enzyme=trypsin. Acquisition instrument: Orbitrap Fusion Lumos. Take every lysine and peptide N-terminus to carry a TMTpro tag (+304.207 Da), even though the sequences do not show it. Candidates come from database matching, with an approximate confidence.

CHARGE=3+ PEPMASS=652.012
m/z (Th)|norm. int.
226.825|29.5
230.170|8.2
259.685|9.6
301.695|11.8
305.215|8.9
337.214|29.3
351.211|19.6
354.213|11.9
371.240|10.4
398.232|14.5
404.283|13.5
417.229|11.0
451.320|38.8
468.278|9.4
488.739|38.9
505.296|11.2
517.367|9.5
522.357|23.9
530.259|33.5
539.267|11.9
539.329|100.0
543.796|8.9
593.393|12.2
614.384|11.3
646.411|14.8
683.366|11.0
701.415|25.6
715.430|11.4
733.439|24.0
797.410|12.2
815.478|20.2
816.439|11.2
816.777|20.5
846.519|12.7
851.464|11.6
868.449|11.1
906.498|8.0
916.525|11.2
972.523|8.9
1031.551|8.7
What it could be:
1. YSQNAPLDM(ox)YK - highly likely, 90%
Formula: C75[13C]14H138N16[15N]4O26S
Calculated mass: 1953.0163 Da
Intensity explained: 16%
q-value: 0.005
Residues whose order the peaks leave open: S2-Q3, P6-M9
Peaks accounted for:
ion	m/z
tag ion	305.215
y1	451.320
b1	468.278
y6 2+	543.796
y2	614.384
b3	683.366
b4	797.410
b5	868.449